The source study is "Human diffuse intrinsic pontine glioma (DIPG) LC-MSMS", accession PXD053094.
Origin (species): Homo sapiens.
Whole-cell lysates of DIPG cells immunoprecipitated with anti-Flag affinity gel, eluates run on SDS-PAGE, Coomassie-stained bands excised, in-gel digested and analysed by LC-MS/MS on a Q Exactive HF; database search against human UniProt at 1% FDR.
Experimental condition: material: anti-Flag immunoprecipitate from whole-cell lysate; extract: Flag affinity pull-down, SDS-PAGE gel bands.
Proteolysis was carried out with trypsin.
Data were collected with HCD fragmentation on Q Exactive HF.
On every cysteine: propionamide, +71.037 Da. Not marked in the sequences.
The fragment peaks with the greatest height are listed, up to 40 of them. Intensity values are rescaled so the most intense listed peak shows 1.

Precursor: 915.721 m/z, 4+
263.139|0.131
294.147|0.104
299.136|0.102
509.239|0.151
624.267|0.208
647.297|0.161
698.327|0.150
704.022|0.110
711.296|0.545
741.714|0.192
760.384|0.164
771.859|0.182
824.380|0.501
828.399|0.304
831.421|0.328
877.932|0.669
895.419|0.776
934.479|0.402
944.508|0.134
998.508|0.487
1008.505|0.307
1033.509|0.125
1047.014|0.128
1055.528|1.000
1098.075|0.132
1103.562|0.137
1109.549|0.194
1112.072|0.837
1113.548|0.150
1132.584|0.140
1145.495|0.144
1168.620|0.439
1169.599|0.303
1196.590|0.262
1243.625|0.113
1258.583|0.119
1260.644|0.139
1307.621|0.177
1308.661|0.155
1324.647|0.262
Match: KEDELNSVDDIHFLVLQNLIQSTLALSDSQM[Oxidation]K
P(correct): 0.99
Explained intensity: 89%; Source protein: General transcription factor 3C polypeptide 1 (GTF3C1, Q12789); Residues: 1414-1445; Organism: Homo sapiens
Ion assignments: [(294.15, "y2+"), (509.24, "y4+"), (624.27, "y5+"), (711.30, "y6+"), (824.38, "y7+"), (895.42, "y8+"), (1008.51, "y9+"), (1109.55, "y10+"), (1196.59, "y11+"), (1324.65, "y12+"), (1145.50, "b10+"), (1258.58, "b11+"), (698.33, "b12++"), (771.86, "b13++"), (828.40, "b14++"), (877.93, "b15++"), (934.48, "b16++"), (998.51, "b17++"), (1055.53, "b18++"), (704.02, "b18+++"), (1112.07, "b19++"), (741.71, "b19+++"), (1168.62, "b20++"), (647.30, "y6-CH4SO+"), (760.38, "y7-CH4SO+"), (831.42, "y8-CH4SO+"), (1132.58, "y11-CH4SO+"), (1260.64, "y12-CH4SO+"), (1307.62, "y12-NH3+"), (944.51, "y17-H2O++"), (1047.01, "b18-NH3++"), (1103.56, "b19-NH3++")]